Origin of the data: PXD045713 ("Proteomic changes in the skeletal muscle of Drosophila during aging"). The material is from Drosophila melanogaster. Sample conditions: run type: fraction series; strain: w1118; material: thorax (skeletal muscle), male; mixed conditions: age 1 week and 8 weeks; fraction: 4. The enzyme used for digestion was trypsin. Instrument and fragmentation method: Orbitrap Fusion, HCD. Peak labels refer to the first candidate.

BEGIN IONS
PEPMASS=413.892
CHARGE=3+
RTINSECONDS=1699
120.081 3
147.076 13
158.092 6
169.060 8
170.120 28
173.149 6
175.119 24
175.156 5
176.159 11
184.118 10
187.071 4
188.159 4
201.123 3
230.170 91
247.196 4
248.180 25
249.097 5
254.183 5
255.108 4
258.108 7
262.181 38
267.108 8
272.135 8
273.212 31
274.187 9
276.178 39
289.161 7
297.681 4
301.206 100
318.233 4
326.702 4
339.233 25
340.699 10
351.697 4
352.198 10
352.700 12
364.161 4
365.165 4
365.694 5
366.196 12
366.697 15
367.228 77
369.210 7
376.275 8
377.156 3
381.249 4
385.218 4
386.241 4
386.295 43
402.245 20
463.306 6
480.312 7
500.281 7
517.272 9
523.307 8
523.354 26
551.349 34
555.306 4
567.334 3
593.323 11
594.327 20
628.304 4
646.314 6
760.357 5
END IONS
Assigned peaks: 175.119 y1 +R, 289.161 y2 +N, 402.245 y3 +L, 517.272 y4 +D, 646.314 y5 +E, 760.357 y6 +N, 367.228 b1 +[TMT6plex]-H, 184.118 b1 2+, 480.312 b2 +L, 297.681 b3 2+ +N, 158.092 y1-NH3, 272.135 y2-NH3, 385.218 y3-NH3, 628.304 y5-H2O, 339.233 a1, 230.170 cleaved tag
Hits:
- [TMT6plex]-HLNEDLNR | 0.99
Formula: C49[13C]4H87N16[15N]O17 | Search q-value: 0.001 | Species: Drosophila melanogaster | Neutral mass: 1238.654 Da